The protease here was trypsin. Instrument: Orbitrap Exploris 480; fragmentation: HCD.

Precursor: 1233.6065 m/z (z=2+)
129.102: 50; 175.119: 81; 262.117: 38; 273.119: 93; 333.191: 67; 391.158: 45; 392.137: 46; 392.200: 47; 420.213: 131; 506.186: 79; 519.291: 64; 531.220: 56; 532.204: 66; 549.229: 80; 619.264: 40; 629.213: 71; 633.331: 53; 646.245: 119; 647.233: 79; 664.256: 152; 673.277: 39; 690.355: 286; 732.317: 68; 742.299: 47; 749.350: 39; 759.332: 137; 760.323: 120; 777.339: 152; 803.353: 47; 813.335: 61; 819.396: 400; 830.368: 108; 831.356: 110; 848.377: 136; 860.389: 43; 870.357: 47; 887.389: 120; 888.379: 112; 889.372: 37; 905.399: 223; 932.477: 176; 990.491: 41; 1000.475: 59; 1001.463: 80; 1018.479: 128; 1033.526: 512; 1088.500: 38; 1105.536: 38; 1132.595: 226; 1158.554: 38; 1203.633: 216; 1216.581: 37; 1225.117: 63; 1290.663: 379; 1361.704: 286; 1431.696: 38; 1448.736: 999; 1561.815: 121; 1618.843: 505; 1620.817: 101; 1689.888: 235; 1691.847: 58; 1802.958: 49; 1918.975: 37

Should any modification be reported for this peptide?
Negative.

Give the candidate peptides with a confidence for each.
SANFEDLAGISASAVTIEGNVSSAR
Conf.: high

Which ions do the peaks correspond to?
1448.736: y15 | 1033.526: y10 | 1618.843: y17 | 819.396: y8 | 1290.663: y13 | 690.355: y7 | 1361.704: y14 | 1689.888: y18 | 1132.595: y11 | 905.399: b9 | 1203.633: y12 | 932.477: y9 | 664.256: b6 | 777.339: b7 | 759.332: b7-H2O | 848.377: b8 | 1018.479: b10 | 1561.815: y16 | 887.389: b9-H2O | 646.245: b6-H2O | 888.379: b9-NH3 | 831.356: b8-NH3 | 830.368: b8-H2O | 273.119: b3 | 175.119: y1 | 549.229: b5 | 1001.463: b10-NH3 | 647.233: b6-NH3 | 506.186: internal NFED | 333.191: y3 | 532.204: b5-NH3 | 519.291: y5 | 1000.475: b10-H2O | 531.220: b5-H2O | 633.331: y6 | 1802.958: y19 | 391.158: internal NFE | 990.491: a10 | 749.350: a7 | 262.117: internal NF | 1431.696: y15-NH3